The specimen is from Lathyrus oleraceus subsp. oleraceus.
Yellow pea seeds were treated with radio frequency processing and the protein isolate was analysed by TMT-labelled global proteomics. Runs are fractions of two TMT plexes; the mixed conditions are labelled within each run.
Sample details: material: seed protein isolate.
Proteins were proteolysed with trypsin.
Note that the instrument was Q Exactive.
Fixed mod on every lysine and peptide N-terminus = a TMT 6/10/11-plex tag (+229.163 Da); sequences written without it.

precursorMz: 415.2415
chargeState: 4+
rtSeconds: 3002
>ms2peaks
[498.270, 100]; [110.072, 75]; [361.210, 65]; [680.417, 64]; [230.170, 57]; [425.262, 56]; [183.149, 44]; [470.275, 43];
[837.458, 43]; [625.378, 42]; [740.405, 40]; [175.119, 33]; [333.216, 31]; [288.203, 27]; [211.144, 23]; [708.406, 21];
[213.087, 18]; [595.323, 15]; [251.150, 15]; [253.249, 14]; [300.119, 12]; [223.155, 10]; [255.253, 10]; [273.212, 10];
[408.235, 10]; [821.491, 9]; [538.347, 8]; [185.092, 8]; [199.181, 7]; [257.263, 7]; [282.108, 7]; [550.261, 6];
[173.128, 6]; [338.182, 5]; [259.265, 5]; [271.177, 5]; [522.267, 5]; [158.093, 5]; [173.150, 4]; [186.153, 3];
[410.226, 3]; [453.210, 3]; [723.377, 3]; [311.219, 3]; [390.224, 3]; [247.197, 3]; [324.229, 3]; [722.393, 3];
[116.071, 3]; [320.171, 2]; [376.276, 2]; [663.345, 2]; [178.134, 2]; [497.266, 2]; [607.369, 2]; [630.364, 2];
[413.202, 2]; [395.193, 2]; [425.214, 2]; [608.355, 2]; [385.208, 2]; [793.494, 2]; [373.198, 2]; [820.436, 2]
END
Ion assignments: 175.12: y1; 288.20: y2; 425.26: y3; 538.35: y4; 625.38: y5; 740.41: y6; 837.46: y7; 361.21: b1; 498.27: b2; 595.32: b3; 708.41: b4; 821.49: b5; 158.09: y1-NH3; 271.18: y2-NH3; 408.24: y3-NH3; 607.37: y5-H2O; 608.36: y5-NH3; 722.39: y6-H2O; 723.38: y6-NH3; 820.44: y7-NH3; 410.23: y7-H2O++; 333.22: a1; 470.28: a2; 793.49: a5; 183.15: internal PL-CO; 185.09: internal PD-CO; 211.14: internal PL; 213.09: internal PD; 223.16: internal LH-CO; 251.15: internal LH; 282.11: internal PDS-H2O; 300.12: internal PDS; 320.17: internal SLH-H2O; 324.23: internal PLL; 338.18: internal SLH; 413.20: internal LPDS; 453.21: internal DSLH; 550.26: internal PDSLH; 663.35: internal PDSLHL; 110.07: immonium H; 230.17: whole tag
Proposed peptides:
1. MHPLLPDSLHLR - high, 99%
PTMs: only the fixed ones
Precursor mass error: +1.9 ppm
Explained intensity: 84%
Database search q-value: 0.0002
Protein match: Alpha-dioxygenase PIOX (alphaDOX1, Q5GQ66)
Residues: 392-403
Protein's organism: Pisum sativum
Observed mass: 1656.937 Da
Order taken from the database: none